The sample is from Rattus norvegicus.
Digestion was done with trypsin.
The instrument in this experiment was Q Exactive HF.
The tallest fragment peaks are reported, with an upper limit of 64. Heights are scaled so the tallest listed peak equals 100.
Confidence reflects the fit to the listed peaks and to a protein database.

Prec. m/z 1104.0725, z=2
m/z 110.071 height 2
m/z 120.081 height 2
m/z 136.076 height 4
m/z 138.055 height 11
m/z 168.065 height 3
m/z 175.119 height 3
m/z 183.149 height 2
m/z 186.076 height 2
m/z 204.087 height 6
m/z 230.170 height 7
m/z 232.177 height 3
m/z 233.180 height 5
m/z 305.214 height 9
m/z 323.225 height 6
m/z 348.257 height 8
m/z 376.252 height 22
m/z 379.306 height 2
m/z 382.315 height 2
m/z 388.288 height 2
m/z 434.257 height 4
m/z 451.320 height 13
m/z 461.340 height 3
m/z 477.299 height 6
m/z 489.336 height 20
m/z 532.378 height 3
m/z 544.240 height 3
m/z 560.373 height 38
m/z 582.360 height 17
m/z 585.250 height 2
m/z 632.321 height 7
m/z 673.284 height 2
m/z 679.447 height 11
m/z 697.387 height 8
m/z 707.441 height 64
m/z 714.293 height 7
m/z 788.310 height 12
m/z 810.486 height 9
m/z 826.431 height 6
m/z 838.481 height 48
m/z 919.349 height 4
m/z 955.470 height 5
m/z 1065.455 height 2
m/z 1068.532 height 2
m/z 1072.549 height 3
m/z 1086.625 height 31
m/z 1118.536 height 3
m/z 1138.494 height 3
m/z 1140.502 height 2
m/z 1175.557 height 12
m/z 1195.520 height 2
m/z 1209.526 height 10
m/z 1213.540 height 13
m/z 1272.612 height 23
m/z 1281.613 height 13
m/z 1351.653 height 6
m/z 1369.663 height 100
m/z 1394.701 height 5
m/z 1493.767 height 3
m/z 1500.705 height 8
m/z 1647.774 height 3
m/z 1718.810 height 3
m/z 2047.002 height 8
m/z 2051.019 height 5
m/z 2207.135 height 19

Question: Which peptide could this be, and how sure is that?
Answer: [TMTpro]-ALAFMPPGYEEDMK[TMTpro], probability 99%

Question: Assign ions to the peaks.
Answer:
y1 451.320
y2 582.360
y3 697.387
y4 826.431
y5 955.470
y6 1118.536
y7 1175.557
y8 1272.612
y9 1369.663
y10 1500.705
y11 1647.774
y12 1718.810
b1 376.252
b2 489.336
b3 560.373
b4 707.441
b5 838.481
y9-H2O 1351.653
a1 348.257
a2 461.340
a3 532.378
a4 679.447
a5 810.486
parent 2207.135
int PPGYE 544.240
int PPGYEE 673.284
F immonium 120.081
Y immonium 136.076
whole tag 305.214

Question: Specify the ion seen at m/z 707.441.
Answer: That peak, m/z 707.441, is b4: the first 4 residues (ALAF), charge 1+.

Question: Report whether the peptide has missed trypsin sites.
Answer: No missed cleavages.

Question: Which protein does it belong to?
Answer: N(alpha)-acetyltransferase 15, NatA auxiliary subunit (Naa15, D3ZD89), residues 834 to 847; it is shared, with other genes numbering 1.

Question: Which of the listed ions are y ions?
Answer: y1, y2, y3, y4, y5, y6, y7, y8, y9, y10, y11 and y12.